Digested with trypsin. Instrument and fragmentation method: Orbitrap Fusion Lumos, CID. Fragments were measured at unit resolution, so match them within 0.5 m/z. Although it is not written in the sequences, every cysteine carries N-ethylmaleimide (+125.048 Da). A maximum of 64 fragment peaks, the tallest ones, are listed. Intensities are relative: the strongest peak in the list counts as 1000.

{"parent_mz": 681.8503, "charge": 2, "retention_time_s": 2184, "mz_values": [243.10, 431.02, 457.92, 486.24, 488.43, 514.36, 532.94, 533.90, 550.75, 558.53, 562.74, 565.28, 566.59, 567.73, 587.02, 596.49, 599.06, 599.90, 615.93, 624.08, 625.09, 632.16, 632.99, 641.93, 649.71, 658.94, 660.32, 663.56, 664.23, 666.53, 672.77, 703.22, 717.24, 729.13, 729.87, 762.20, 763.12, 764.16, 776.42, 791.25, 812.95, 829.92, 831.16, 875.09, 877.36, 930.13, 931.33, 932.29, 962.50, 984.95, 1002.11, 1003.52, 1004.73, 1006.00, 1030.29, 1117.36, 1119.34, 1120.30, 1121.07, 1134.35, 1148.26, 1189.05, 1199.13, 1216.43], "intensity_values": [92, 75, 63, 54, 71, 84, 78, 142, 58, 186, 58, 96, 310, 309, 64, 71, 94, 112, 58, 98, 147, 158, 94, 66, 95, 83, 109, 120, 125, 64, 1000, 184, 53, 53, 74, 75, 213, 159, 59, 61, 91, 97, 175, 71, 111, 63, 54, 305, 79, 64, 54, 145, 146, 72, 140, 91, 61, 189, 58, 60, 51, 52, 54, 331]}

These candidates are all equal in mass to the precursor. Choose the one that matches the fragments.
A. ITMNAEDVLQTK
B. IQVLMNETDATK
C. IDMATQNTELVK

C

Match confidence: 99%
Peak identities: 703.22 y6+; 831.16 y7+ +Q; 932.29 y8+ +T; 1003.52 y9+ +A; 1134.35 y10+ +M; 625.09 y11++ +D; 431.02 b4+; 660.32 b6+ +TQ; 875.09 b8+ +NT; 1117.36 b10+ +EL; 1216.43 b11+ +V; 632.16 a6+; 672.77 prec-H2O++